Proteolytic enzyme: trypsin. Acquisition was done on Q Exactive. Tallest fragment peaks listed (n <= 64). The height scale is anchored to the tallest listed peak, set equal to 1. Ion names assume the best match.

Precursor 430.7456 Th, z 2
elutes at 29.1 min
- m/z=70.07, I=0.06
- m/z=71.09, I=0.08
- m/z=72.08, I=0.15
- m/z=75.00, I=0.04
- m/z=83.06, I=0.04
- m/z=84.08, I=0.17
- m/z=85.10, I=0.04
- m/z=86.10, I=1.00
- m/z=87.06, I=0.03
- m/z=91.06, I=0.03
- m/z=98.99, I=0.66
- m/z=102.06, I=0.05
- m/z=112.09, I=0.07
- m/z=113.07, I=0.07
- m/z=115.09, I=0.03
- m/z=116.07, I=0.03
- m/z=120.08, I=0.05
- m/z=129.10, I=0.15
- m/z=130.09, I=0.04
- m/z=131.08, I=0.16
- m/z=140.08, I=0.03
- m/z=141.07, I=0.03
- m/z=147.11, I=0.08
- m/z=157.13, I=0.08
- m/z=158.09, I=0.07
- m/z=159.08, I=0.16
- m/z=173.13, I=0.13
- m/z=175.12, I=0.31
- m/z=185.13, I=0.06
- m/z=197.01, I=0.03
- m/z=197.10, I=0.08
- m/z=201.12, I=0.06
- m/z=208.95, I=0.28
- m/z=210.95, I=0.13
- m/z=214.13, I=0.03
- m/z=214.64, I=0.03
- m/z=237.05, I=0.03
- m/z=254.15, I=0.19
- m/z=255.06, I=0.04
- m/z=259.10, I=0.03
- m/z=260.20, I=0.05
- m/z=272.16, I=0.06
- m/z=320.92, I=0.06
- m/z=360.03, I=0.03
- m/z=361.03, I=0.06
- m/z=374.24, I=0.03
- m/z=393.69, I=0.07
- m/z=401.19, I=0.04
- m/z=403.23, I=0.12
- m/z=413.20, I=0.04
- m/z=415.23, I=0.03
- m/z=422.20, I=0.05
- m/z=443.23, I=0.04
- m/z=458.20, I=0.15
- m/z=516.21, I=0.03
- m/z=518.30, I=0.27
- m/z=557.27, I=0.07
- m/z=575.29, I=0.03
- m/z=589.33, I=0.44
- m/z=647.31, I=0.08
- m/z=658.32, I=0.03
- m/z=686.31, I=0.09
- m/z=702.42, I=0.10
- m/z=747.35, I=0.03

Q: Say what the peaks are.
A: 147.11 y1, 260.20 y2, 374.24 y3, 518.30 y5, 589.33 y6, 702.42 y7, 159.08 b2, 272.16 b3, 129.10 y1-H2O, 130.09 y1-NH3, 141.07 b2-H2O, 254.15 b3-H2O, 131.08 a2, 259.10 GSN internal, 84.08 immonium K-NH3, 86.10 immonium L/I, 87.06 immonium N

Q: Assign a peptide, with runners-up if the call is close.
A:
#1 ASLAGSNLK	0.99

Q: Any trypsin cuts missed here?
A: No missed cleavages.